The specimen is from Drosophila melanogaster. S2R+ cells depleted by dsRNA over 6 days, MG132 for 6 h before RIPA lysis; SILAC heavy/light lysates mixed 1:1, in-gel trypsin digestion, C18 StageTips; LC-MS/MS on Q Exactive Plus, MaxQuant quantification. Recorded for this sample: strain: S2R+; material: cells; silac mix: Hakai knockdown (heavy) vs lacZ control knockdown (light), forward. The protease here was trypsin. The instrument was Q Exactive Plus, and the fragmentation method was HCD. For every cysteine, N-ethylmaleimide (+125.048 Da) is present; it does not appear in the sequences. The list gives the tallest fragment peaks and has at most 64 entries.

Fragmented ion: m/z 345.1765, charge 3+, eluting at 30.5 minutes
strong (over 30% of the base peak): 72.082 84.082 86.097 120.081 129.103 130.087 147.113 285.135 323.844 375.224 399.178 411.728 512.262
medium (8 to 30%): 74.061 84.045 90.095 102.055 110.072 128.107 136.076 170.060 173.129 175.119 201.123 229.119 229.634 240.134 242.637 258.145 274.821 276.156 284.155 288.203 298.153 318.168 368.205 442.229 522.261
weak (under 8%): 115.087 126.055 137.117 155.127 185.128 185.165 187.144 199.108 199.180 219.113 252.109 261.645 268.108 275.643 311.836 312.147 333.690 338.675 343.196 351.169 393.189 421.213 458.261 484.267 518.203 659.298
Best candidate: FHNLM[Oxidation]VEK 0.99
Formula: C46H72N12O13S; Cleavages seen: 6 of 7; Source protein: Phosphotransferase (Hex-A, Q9W330); Protein positions: 493-500; Protein's organism: Drosophila melanogaster; Stretches of unproven order: F1-H2
Labelled peaks:
72.082: imm V
74.061: y1²⁺
84.045: imm E-H2O
84.082: imm K-NH3
86.097: imm L/I
102.055: imm E
110.072: imm H
120.081: imm F
129.103: y1-H2O
130.087: y1-NH3
147.113: y1
201.123: VE-CO internal
229.119: VE internal
252.109: HN internal
258.145: y2-H2O
276.156: y2
285.135: b2
323.844: prec-CH4SO³⁺
375.224: y3
399.178: b3
458.261: y4-CH4SO
484.267: a4
512.262: b4
522.261: y4
659.298: b5